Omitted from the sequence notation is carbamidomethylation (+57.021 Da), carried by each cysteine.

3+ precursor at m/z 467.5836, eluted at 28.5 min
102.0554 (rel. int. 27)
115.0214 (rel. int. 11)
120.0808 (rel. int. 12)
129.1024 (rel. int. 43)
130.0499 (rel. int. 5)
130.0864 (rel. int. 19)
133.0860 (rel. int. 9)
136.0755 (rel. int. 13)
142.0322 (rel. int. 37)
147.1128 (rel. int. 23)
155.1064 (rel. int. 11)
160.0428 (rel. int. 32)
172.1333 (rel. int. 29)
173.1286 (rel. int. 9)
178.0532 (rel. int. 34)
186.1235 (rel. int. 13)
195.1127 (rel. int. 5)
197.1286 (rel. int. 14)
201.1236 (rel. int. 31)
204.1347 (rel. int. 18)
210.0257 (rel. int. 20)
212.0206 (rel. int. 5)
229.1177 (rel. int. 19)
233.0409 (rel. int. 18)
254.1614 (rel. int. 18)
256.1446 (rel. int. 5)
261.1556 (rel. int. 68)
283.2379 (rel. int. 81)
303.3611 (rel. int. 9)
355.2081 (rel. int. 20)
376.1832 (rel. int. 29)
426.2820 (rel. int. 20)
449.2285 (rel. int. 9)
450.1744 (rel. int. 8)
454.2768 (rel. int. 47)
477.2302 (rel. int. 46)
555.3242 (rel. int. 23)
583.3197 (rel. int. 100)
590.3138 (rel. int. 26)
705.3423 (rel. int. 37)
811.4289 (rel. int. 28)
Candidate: RPTVEIDLTDGGK
Assignment confidence: very high
Modifications: none; Theoretical neutral mass: 1399.7307 Da; Error: -1.2 ppm; Share of listed intensity explained: 64%; Bond coverage: 11 of 12; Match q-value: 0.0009; Measured neutral mass: 1399.729 Da; Stretches of unproven order: R1-P2
Interpreted peaks:
ion	m/z
b5	583.3197
y3	261.1556
b4	454.2768
y5	477.2302
y1-18	129.1024
y7	705.3423
TV internal	201.1236
y4	376.1832
b7	811.4289
immonium E	102.0554
y6	590.3138
a5	555.3242
y1	147.1128
b3	355.2081
a4	426.2820
y1-17	130.0864
VE internal	229.1177
y2	204.1347
b2	254.1614
y2-18	186.1235
TV-28 internal	173.1286

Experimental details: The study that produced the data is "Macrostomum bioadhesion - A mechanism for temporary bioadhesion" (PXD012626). organism=Macrostomum lignano. Experimental condition: strain: DV1; material: adhesive footprints. Proteins were cut into peptides with trypsin. Recorded with HCD fragmentation (instrument: Q Exactive).